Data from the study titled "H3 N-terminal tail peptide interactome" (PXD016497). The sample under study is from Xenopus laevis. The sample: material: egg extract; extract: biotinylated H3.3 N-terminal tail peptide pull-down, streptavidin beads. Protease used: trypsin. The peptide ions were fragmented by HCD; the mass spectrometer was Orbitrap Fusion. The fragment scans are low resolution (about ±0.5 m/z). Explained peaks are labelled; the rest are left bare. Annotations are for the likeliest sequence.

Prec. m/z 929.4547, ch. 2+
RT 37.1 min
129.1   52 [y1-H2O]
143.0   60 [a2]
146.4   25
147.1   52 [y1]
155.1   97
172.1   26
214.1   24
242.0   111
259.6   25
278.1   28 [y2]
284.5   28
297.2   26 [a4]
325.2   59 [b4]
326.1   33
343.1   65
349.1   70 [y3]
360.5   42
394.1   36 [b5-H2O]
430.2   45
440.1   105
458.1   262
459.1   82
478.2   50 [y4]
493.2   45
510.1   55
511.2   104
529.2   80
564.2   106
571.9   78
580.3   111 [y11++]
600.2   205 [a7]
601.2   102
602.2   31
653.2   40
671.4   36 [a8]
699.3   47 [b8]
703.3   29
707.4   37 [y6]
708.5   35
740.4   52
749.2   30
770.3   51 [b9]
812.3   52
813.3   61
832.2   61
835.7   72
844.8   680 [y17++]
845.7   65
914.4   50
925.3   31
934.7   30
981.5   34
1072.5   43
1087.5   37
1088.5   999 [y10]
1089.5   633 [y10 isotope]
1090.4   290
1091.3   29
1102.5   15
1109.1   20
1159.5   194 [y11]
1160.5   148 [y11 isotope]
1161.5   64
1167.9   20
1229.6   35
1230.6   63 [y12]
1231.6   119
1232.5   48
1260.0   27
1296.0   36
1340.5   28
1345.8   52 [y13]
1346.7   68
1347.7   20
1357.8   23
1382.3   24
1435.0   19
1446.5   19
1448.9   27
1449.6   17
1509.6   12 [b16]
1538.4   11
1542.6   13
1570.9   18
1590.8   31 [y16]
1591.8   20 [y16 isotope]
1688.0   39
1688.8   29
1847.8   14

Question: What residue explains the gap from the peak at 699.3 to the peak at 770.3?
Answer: They sit 71.0 apart, and that matches alanine (A) (residue mass 71.0).

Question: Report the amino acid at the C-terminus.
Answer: K = lysine.

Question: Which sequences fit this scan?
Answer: AVPGSTDAAPGNIQTEAMK
Confidence: firm, 99%
Not ruled out: none found

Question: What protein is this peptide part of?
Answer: Cell cycle associated protein 1 S homeolog isoform X1 (caprin1.S, A0A8J0V3B9), residues 9 to 27 (not unique: other genes encoding it, 1).

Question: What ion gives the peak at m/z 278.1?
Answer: The peak at m/z 278.1 comes from y2, that is, the last 2 residues (MK), charge 1+.

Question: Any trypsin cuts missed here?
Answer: Count: 0.